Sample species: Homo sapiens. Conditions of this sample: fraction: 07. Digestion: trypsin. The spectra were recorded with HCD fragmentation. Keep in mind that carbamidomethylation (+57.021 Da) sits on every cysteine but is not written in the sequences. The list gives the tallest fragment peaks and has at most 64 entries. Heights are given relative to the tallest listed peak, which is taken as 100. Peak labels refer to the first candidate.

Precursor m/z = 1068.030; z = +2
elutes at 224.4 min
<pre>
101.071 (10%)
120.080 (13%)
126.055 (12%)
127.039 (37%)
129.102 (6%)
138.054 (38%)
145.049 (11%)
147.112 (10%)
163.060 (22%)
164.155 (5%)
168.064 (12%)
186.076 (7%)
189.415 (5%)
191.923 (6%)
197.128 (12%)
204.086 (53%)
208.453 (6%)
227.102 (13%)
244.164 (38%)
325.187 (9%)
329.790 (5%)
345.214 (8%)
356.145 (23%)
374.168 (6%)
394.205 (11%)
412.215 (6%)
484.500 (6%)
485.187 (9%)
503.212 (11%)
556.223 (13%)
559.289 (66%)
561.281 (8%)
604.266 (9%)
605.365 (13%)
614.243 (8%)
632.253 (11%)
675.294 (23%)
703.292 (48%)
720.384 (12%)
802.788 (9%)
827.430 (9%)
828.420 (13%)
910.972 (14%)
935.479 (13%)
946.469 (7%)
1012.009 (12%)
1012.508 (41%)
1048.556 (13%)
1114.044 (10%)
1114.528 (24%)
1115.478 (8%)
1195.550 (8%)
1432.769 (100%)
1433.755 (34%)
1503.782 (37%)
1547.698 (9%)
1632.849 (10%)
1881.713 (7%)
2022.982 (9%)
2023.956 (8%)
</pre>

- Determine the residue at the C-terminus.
  The residue is lysine (K).

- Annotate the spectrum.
  147.112 -> y1, 244.164 -> y2, 345.214 -> y3, 605.365 -> y5, 720.384 -> y6, 935.479 -> y8, 1048.556 -> y9, 1432.769 -> y13, 1503.782 -> y14, 1632.849 -> y15, 374.168 -> b3, 503.212 -> b4, 632.253 -> b5, 703.292 -> b6, 129.102 -> y1-18, 614.243 -> b5-18, 675.294 -> a6, 356.145 -> PEE internal, 485.187 -> PEEE internal, 556.223 -> PEEEA internal, 101.071 -> immonium Q, 120.080 -> immonium F

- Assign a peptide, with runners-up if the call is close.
  FPEEEAPSTVLSQN[+0.9840]LFTPK (0.98)

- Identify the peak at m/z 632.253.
  Peak m/z 632.253 -> b5: the first 5 residues (FPEEE), charge 1+.